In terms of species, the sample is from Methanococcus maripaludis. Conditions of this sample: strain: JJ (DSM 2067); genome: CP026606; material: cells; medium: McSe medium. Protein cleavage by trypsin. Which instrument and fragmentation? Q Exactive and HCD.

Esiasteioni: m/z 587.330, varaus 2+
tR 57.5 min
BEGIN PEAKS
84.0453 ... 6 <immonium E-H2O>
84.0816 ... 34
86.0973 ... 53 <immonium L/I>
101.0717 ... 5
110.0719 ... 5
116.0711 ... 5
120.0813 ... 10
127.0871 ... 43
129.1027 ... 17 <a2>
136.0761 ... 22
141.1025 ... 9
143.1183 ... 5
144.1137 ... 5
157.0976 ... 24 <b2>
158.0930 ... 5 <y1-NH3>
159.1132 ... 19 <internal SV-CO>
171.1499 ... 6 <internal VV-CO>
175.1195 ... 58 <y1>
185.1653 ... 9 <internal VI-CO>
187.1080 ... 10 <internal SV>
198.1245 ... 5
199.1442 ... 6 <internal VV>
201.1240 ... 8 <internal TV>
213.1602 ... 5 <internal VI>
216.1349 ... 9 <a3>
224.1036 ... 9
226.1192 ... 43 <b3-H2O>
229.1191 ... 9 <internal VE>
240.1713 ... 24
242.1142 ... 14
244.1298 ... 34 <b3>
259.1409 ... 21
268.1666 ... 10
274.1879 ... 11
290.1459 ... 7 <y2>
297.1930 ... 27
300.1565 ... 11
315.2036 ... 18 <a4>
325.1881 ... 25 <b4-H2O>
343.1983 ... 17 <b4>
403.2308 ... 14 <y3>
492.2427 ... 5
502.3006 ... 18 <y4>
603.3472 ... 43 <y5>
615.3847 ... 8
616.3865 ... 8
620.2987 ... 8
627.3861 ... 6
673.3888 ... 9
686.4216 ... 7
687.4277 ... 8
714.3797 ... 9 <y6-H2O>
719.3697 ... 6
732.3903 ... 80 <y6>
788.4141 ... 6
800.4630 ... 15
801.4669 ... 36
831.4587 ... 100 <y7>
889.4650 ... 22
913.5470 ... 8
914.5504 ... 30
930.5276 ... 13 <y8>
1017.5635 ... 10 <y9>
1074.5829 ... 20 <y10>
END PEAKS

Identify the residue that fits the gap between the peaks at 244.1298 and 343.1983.
gap=99.0685; residue=valine (V); residue mass=99.0684

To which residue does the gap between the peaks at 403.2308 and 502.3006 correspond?
The spacing of 99.0698 matches valine (V), whose residue mass is 99.0684.

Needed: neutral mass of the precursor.
With 1.00728 as the proton mass, (m/z − 1.00728) × 2 = 1172.645 Da.

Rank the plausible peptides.
VGSVVETVIDR (very strong, 99%)

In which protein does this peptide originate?
Methyl-coenzyme M reductase subunit beta (HNP88_001639, A0A7J9NPS6), residues 264 to 274; the same sequence is also encoded elsewhere (other genes: 4).

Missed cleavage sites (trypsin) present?
Count: 0.